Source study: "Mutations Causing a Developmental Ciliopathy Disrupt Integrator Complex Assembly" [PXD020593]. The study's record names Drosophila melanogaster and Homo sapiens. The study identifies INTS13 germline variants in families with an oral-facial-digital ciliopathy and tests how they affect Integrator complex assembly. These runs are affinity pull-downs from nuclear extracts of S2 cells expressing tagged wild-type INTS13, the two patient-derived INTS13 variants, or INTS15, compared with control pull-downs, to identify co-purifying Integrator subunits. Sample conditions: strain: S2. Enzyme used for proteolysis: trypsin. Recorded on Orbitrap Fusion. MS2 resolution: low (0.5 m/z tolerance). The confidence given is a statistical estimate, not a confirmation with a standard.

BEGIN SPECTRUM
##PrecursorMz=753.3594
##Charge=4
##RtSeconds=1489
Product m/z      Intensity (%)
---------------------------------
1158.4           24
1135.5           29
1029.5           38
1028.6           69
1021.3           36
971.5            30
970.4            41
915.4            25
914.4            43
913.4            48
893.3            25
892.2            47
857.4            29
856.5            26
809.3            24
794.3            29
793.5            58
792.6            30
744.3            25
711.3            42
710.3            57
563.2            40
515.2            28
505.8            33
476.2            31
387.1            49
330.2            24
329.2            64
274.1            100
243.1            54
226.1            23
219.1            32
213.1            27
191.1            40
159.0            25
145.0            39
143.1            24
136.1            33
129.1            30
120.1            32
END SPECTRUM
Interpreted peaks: y4+ at 515.2, y12++ at 744.3, y13++ at 792.6, y14++ at 857.4, y17++ at 1028.6, y19++ at 1135.5, y23+++ at 913.4, b2+ at 145.0, b3+ at 274.1, b4+ at 387.1, b8+ at 856.5, y1-H2O+ at 129.1, imm(F) at 120.1, imm(Y) at 136.1
Possible identities:
* SGELINQNVDLDKPGFAQFYC[+57.0215]VHC[+57.0215]AK: good
Formula: C132H200N36O41S2 | Precursor mass error: -0.9 ppm | Intensity explained: 38% | Cleavages seen: 10 of 25 | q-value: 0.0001 | Precursor neutral mass: 3009.408 Da